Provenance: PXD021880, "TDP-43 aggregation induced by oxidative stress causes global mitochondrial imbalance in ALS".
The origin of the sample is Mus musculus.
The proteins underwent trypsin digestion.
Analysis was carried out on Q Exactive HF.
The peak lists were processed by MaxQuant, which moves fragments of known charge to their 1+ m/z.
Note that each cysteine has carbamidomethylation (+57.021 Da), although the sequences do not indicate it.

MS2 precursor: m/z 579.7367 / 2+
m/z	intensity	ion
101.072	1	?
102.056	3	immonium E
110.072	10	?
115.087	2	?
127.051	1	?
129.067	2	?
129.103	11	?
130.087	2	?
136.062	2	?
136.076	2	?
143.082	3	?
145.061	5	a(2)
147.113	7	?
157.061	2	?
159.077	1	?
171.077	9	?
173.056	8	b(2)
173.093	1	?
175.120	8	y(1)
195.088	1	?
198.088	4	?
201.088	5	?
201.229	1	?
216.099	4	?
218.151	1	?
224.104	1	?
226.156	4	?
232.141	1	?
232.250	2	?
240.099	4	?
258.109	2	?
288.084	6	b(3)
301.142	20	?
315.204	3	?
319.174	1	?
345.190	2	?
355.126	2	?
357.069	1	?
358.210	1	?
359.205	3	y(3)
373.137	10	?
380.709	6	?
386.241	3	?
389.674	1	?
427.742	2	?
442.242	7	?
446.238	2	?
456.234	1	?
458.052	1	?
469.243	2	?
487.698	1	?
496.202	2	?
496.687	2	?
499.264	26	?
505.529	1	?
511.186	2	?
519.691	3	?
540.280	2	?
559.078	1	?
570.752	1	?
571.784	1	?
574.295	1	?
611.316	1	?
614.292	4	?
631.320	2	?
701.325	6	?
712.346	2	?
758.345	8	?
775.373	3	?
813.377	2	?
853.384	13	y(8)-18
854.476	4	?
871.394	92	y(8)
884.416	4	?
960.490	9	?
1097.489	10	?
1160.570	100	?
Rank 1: GDDGNPEDSPR (strong)
Elemental formula: C44H67N15O22; Calculated monoisotopic mass: 1157.4585 Da; Share of listed intensity explained: 28%; Bond coverage: 4 of 10; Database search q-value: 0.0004; Source protein: Uncharacterized protein (Pdzph1, Q8BGR1); Precursor neutral mass: 1157.459 Da